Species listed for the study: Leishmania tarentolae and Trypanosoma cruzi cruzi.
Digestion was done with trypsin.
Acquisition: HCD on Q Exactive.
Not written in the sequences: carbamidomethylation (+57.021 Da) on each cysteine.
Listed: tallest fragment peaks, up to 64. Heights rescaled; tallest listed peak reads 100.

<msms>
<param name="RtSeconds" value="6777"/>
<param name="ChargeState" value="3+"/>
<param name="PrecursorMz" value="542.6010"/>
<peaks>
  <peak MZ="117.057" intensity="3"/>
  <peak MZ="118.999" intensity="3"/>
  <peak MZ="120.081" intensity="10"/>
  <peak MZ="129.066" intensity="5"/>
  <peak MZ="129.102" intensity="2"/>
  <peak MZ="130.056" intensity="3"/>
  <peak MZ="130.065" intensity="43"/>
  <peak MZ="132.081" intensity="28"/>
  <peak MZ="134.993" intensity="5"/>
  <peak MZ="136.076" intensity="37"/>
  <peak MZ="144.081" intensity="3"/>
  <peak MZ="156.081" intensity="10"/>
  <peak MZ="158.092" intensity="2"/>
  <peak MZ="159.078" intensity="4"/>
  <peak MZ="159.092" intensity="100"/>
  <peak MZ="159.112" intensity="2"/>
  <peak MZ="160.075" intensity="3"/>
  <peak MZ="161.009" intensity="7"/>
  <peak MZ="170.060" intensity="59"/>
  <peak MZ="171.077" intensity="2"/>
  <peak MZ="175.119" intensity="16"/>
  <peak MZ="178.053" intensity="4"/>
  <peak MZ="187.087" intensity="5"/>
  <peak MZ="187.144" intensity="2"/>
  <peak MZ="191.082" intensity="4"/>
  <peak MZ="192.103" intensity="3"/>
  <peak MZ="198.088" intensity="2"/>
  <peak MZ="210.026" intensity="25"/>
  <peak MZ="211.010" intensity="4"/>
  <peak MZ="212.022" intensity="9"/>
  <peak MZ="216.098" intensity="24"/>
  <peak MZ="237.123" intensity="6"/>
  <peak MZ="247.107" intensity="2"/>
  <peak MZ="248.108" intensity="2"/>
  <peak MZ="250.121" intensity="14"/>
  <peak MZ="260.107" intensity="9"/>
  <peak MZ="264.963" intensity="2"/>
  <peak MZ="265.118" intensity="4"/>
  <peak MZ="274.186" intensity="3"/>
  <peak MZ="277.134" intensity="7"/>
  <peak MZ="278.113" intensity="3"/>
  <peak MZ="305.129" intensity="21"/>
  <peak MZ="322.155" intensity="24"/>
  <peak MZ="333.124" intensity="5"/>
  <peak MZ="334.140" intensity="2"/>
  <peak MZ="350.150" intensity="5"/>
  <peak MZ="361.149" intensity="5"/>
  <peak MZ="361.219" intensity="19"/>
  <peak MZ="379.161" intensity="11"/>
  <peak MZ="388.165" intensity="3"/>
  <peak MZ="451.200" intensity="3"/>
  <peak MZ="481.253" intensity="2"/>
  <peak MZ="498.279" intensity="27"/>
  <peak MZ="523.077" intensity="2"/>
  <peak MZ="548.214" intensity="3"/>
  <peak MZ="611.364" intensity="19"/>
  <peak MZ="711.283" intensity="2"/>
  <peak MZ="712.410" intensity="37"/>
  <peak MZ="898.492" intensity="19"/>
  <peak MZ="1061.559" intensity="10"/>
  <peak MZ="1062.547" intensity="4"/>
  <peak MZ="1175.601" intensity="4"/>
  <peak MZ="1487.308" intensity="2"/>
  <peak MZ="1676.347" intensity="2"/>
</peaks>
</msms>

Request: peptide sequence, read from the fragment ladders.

The precursor at m/z 542.6010 with charge 3+ has a neutral mass of 1624.781 Da.

The y-ion series, read from the C-terminus, with a start of 19.018 (water plus a proton):
y1 175.119: +156.101 = R
y2 274.186: +99.067 = V
y3 361.219: +87.033 = S
y4 498.279: +137.060 = H
y5 611.364: +113.085 = L/I
y6 712.410: +101.046 = T
y7 898.492: +186.082 = W
y8 1061.559: +163.067 = Y
y9 1175.601: +114.042 = N
Intact peptide (MH+) less the final y ion: 450.19 = unidentified residues

b series, N-terminal residue first, counted from a proton (1.007):
b2 350.150: +349.143 = a mass that would fit W + Y
b3 451.200: +101.050 = T

Reading, N- to C-terminus: <gap 349.143>TNYWTLHSVR (unresolved stretches are given as masses). Mass does not tell L from I, so L stands for either.

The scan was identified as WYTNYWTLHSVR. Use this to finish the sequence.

349.143 = WY (calculated 349.143)
Peptide mass: 1624.779 Da (calculated).

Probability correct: 0.99
Fragment matches: 159.092 [imm(W)], 712.410 [y6], 136.076 [imm(Y)], 498.279 [y4], 322.155 [a2], 216.098 [internal TN], 361.219 [y3], 611.364 [y5], 898.492 [y7], 175.119 [y1], 250.121 [internal NY-CO], 379.161 [internal YTN], 1061.559 [y8], 237.123 [internal YT-CO], 350.150 [b2], 361.149 [internal YTN-H2O], 265.118 [internal YT], 1175.601 [y9], 548.214 [b4-NH3], 278.113 [internal NY], 451.200 [b3], 274.186 [y2], 711.283 [b5-NH3], 198.088 [internal TN-H2O], 481.253 [y4-NH3], 247.107 [internal YT-H2O], 158.092 [y1-NH3]